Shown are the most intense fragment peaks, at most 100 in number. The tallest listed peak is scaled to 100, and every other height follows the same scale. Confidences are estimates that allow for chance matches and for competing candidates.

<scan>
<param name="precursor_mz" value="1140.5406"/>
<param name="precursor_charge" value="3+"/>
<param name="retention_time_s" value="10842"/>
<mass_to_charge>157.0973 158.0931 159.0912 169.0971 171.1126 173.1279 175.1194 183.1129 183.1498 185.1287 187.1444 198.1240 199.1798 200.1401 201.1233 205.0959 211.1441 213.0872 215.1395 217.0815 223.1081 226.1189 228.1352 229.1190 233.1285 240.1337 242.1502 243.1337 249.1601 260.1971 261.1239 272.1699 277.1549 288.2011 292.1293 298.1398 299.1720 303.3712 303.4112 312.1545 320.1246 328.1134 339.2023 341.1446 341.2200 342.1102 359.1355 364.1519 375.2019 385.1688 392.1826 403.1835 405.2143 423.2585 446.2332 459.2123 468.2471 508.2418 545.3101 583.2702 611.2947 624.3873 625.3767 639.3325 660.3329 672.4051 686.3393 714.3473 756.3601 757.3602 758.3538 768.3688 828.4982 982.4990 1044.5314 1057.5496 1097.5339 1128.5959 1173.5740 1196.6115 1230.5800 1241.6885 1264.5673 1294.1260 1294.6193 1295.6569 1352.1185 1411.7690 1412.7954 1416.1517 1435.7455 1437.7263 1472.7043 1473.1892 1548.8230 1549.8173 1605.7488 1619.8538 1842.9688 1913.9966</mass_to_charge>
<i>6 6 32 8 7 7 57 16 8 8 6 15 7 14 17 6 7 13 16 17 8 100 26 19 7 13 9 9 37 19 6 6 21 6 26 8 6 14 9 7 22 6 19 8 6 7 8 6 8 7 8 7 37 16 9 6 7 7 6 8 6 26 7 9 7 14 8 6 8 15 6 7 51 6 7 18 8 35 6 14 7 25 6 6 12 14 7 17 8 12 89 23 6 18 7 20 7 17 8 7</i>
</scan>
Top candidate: YSPQLEDAGSEEFREVSEAVVDTLESEYLK
Confidence in the match: very likely
Modifications: none
Molecular formula: C149H227N35O57
Calculated monoisotopic mass: 3418.5940 Da
Precursor mass error: +1.7 ppm
Cleavages seen: 12 of 29
Observed mass: 3418.600 Da
Order not fixed by the main ion series: Y1-Q4, E6-D7, A8-E12, F13-A19, T23-L24, S26-E27, L29-K30
Marked peaks: 260.20 -> y2; 1057.55 -> y18++; 423.26 -> y3; 1196.61 -> y10; 1295.66 -> y11; 1416.15 -> y25++; 1294.62 -> y23++ isotope; 639.33 -> y5; 223.11 -> a2; 1097.53 -> y9; 768.37 -> y6; 982.50 -> y8; 1294.13 -> y23++; 1472.70 -> y26++

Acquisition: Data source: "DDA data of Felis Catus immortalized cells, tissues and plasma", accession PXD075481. This one is from Felis catus. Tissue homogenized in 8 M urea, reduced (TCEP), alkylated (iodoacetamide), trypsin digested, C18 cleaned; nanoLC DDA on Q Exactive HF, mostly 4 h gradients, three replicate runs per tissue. Sample conditions: material: brain tissue; health: healthy. Cleavage enzyme: trypsin. Acquisition: HCD on Q Exactive HF.